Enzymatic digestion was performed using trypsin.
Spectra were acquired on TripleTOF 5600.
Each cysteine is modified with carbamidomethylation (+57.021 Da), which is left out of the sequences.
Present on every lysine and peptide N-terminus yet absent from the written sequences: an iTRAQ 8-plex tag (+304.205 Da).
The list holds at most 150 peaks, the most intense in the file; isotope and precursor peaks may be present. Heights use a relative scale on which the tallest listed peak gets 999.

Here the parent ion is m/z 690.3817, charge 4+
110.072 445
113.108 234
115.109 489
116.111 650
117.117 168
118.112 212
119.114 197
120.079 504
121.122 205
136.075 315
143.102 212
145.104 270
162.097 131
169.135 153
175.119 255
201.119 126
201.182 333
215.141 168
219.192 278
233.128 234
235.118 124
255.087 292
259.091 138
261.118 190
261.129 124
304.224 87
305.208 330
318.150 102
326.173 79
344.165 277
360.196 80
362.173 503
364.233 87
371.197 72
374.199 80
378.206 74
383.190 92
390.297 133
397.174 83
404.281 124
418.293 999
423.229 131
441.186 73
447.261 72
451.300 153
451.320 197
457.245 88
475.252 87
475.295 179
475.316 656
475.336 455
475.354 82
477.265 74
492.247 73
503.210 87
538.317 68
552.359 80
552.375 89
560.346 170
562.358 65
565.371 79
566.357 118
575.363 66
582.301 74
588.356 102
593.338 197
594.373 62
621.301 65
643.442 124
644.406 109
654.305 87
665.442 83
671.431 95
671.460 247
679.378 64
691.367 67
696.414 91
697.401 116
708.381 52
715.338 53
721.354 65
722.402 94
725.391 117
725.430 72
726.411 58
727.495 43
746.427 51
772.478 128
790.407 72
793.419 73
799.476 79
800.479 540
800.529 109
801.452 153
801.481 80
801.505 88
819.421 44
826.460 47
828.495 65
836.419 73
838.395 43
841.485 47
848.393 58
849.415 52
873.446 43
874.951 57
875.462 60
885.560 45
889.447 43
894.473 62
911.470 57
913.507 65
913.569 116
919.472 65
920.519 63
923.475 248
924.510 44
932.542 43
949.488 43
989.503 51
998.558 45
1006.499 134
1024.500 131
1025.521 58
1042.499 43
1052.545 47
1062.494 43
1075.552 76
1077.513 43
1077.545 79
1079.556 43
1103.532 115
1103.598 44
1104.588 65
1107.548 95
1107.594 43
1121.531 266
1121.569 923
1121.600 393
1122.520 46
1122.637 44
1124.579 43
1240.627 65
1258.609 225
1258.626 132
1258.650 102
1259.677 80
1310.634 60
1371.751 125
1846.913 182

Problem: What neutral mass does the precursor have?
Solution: 2757.498 Da, i.e. (m/z − 1.00728) × 4.

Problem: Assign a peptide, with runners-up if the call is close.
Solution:
1. IGPVELPYTLLHPTSNEGLTFR (confidence 99%)

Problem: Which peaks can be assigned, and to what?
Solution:
b1: 418.293
y10: 1121.569
b2: 475.316
reporter ion: 116.111
b5: 800.479
reporter ion: 115.109
imm H: 110.072
imm Y: 136.075
y1: 175.119
y8: 923.475
reporter ion: 113.108
reporter ion: 118.112
reporter ion: 121.122
y5: 593.338
reporter ion: 119.114
reporter ion: 117.117
y9-H2O: 1006.499
a1: 390.297
y11: 1258.626
y9: 1024.500
y3: 423.229
a4: 643.442
int(PYTLLH): 725.391
b6: 913.569
y10-H2O: 1103.532
b4: 671.431
int(GPVE): 383.190
int(LLH): 364.233
int(LPYT): 475.252
b5 iso1: 801.481
y7: 836.419
y14++: 793.419
y11-NH3++: 621.301
y11-H2O: 1240.627
y15++: 874.951
b18-NH3++: 1103.598

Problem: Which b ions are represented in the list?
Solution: b1, b2, b4, b5 and b6.

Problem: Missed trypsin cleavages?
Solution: Count: 0.

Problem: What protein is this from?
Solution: Lipoxygenase (Pnlox2, Q4JME7), residues 834 to 855; it is shared, with other genes numbering 5.